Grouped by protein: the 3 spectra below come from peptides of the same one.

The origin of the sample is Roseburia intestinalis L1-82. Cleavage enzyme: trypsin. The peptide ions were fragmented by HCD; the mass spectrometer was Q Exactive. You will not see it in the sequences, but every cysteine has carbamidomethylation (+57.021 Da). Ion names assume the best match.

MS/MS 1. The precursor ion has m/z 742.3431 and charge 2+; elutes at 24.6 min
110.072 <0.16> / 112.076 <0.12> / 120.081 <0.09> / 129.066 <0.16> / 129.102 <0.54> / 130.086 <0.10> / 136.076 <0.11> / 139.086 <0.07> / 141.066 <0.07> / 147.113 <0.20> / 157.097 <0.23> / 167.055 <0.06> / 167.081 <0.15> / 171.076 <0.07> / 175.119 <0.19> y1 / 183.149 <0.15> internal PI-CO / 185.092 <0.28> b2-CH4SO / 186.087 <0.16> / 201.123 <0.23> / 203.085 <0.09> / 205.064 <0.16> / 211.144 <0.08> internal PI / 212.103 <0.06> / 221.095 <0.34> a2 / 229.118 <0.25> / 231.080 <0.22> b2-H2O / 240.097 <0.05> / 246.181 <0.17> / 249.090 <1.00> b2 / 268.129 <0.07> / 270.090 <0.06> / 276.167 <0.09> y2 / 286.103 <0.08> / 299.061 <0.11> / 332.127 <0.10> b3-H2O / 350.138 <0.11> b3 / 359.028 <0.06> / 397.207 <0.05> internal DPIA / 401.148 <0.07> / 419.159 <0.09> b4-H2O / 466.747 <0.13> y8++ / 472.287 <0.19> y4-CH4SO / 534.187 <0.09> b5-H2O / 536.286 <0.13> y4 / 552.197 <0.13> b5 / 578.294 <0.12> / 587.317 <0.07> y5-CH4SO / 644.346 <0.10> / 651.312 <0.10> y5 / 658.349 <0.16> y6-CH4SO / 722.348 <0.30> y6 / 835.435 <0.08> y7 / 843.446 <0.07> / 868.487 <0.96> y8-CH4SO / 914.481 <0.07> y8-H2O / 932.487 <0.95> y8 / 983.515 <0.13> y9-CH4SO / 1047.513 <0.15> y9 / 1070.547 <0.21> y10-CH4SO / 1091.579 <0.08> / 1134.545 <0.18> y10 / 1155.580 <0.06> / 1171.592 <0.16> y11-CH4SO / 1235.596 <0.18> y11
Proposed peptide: M[Oxidation]TTSDPIADM[Oxidation]LTR
P(correct): 0.99

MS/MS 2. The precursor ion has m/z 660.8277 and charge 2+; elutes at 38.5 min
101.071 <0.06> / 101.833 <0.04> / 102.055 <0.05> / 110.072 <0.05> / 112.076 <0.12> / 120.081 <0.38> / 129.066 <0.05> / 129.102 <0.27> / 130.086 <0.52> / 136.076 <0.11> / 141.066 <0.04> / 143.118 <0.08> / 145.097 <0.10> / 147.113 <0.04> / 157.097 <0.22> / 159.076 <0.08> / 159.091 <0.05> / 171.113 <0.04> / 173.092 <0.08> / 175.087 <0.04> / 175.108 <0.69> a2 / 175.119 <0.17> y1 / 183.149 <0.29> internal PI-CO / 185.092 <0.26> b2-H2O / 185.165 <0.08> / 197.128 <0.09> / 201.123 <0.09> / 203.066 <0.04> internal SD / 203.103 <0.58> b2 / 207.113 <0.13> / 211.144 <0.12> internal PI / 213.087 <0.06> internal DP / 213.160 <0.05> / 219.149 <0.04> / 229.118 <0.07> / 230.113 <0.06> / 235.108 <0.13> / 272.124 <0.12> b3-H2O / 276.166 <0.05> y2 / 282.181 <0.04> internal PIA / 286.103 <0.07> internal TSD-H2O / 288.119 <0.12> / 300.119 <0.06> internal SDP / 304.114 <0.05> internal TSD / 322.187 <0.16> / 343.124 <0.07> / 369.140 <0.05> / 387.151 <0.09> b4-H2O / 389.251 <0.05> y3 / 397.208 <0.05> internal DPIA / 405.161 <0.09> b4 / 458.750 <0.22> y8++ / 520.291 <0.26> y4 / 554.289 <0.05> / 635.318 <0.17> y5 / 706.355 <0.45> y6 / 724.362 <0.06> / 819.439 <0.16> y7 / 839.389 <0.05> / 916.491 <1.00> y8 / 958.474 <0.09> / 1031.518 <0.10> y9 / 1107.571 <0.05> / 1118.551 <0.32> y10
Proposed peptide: TTSDPIADMLTR
P(correct): 0.99

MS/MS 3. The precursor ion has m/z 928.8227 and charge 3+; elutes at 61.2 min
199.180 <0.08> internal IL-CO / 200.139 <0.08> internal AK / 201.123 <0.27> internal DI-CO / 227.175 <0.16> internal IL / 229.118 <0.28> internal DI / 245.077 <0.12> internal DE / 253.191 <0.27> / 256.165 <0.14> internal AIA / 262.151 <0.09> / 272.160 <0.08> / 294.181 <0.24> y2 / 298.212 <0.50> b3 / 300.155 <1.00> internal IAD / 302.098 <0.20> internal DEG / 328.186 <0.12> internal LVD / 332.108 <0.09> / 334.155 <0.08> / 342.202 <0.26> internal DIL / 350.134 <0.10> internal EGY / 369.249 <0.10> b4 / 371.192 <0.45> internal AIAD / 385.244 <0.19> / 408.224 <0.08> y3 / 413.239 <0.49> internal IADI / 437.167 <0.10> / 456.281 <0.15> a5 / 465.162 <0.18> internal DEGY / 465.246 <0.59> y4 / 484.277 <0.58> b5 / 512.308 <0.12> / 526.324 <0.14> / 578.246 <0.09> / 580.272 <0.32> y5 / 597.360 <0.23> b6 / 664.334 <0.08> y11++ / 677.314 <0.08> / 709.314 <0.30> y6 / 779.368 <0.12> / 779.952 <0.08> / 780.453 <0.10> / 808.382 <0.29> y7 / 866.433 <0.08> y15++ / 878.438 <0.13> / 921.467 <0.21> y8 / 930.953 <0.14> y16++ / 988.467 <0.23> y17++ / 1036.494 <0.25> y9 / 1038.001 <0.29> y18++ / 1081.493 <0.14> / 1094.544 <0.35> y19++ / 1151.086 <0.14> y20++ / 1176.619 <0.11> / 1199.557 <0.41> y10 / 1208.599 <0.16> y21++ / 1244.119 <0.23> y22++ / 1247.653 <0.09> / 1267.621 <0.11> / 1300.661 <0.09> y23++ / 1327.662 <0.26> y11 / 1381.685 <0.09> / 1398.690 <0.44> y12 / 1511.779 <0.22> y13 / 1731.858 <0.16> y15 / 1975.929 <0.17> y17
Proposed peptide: IAIADILVDEGYIAKYDIVEDGNFK
P(correct): 0.99

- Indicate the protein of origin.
  Small ribosomal subunit protein uS8 (rpsH, C7GCZ1).

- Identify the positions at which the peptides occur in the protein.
  MTTSDPIADMLTR (1-13), TTSDPIADMLTR (2-13), IAIADILVDEGYIAKYDIVEDGNFK (34-58).

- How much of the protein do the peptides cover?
  The peptides include 38 of the 133 residues of the protein (29%).